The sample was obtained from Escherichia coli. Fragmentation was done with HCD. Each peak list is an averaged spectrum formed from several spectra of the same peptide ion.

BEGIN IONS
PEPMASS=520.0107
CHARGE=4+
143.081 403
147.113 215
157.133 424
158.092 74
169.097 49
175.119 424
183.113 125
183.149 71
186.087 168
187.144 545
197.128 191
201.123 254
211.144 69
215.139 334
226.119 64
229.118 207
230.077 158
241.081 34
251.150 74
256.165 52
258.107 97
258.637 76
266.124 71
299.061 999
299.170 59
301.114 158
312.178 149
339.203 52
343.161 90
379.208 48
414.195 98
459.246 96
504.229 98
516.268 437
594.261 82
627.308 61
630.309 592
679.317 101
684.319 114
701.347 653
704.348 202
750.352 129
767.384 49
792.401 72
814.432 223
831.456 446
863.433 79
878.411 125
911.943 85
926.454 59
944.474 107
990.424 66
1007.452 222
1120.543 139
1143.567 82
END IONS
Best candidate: AAIDN(+0.98)AIHQAQELANGFHR
P(correct): 0.99
Modified residues: deamidation on N5 | Share of listed intensity explained: 37% | Cleavages seen: 10 of 18 | Organism: Escherichia coli | Order not shown by the fragments: D4-I7, H8-E12
Fragment assignments:
m/z 175.119: y1
m/z 312.178: y2
m/z 459.246: y3
m/z 516.268: y4
m/z 258.637: y4++
m/z 630.309: y5
m/z 701.347: y6
m/z 814.432: y7
m/z 704.348: y12++
m/z 143.081: b2
m/z 256.165: b3
m/z 158.092: y1-NH3
m/z 684.319: y6-NH3
m/z 926.454: y8-NH3
m/z 627.308: y11-NH3++
m/z 299.170: int LAN
m/z 379.208: int IHQ